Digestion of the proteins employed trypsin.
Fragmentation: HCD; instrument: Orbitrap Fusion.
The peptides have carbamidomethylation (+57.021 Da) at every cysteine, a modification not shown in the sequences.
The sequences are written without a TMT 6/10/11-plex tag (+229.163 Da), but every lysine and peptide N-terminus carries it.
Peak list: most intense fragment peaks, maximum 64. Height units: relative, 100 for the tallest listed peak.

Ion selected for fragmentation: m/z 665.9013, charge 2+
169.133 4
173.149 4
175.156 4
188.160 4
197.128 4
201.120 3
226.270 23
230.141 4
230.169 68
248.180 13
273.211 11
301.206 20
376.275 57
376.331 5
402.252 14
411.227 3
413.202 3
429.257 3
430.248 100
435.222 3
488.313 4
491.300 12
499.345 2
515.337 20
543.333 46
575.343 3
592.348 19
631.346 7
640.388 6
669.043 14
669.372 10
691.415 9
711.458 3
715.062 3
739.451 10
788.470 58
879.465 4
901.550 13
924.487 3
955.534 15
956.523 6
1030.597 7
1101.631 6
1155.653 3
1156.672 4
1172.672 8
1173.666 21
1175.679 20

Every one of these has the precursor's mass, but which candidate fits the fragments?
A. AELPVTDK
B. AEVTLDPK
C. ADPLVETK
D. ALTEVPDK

(A)
Matched b and y fragment ions: 13 for A, 6 for B, 4 for C and 6 for D.

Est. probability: 99%
Ion assignments: {"y1": 376.275, "y2": 491.300, "y3": 592.348, "y4": 691.415, "y5": 788.470, "y6": 901.550, "y7": 1030.597, "b1": 301.206, "b2": 430.248, "b3": 543.333, "b4": 640.388, "b5": 739.451, "b7": 955.534, "a1": 273.211, "a2": 402.252, "a3": 515.337, "a5": 711.458, "internal PV-CO": 169.133, "internal PV": 197.128, "internal PVTD": 413.202, "intact tag": 230.169}